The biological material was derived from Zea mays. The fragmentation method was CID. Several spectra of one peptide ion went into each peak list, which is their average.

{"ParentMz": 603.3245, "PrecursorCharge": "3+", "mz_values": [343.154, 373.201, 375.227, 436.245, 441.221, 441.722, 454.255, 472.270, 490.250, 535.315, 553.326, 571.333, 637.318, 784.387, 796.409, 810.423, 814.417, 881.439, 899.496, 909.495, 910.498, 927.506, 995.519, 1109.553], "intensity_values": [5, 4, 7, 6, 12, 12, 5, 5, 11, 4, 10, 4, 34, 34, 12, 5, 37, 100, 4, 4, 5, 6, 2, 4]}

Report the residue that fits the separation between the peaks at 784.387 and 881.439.
Spacing 97.052 -> proline (P), residue mass 97.053.

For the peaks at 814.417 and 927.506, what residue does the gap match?
gap=113.089; residue=leucine or isoleucine (L/I); residue mass=113.084

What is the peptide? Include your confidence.
- LGTVTVQDLPFFDTVR [confident]

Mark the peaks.
343.154: internal-VQD, 375.227: y3, 441.221: y7^2+, 441.722: y7^2+ isotope, 454.255: b5-H2O, 472.270: b5, 490.250: y4, 553.326: b6-H2O, 571.333: b6, 637.318: y5, 784.387: y6, 796.409: b8-H2O, 810.423: y14-H2O^2+, 814.417: b8, 881.439: y7, 899.496: a9, 909.495: b9-H2O, 927.506: b9, 1109.553: y9

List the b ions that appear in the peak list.
b5, b6, b8 and b9.

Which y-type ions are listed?
y3, y4, y5, y6, y7 and y9.

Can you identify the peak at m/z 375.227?
The ion y3 accounts for m/z 375.227: the last 3 residues (TVR), charge 1+.

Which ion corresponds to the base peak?
It is y7 at m/z 881.439: the last 7 residues (PFFDTVR), charge 1+.